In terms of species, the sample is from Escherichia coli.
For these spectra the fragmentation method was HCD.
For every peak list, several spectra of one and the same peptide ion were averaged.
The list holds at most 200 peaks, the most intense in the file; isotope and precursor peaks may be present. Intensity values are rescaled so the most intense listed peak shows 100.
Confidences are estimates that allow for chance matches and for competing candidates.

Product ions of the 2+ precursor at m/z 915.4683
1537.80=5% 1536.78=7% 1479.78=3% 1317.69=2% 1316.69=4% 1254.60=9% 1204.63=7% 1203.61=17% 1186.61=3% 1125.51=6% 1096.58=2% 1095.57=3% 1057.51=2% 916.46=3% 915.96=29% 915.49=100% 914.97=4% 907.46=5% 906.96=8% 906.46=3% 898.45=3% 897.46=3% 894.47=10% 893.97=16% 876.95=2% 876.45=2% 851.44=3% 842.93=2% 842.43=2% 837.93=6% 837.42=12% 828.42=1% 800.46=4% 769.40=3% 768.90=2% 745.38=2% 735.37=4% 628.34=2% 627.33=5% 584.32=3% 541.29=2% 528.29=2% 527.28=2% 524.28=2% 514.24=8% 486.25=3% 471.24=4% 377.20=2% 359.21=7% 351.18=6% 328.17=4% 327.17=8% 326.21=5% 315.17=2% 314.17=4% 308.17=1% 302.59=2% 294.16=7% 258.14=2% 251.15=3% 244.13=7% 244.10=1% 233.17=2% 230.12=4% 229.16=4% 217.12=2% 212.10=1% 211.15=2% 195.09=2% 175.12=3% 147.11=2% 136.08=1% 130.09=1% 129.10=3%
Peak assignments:
147.11,y1 +K
377.20,y3 +TE
735.37,y6 +PNF
1203.61,y10
1316.69,y11 +L
1479.78,y12 +Y
1536.78,y13 +G
768.90,y13²⁺
837.42,y14²⁺ +H
294.16,b2 +[Carbamyl]-LH
351.18,b3 +G
514.24,b4 +Y
627.33,b5 +L
1095.57,b9
842.43,b14²⁺
130.09,y1-NH3
258.14,y2-H2O
828.42,y14-H2O²⁺
129.10,a1
486.25,a4
906.46,prec-H2O²⁺
906.96,prec-NH3²⁺
195.09,internal-HG
211.15,internal-LP
212.10,internal-PN
471.24,internal-HGYL
136.08,imm(Y)
628.34,b5+i
769.40,y13²⁺+i
837.93,y14²⁺+i
842.93,b14²⁺+i
907.46,prec-NH3²⁺+i
1096.58,b9+i
1204.63,y10+i
1317.69,y11+i
1537.80,y13+i
Interpretation: [Carbamyl]-LHGYLPSRQPNFTEK
Probability correct: 99%
Competing matches: nothing close
Modifications: carbamylation on the N-terminus; Molecular formula: C82H124N24O24; Protein: Pyruvate dehydrogenase E1 component (aceE, P0AFG8); Protein positions: 459-473; Protein's organism: Escherichia coli; Residues the ladder does not order: P6-Q9, P10-F12, T13-E14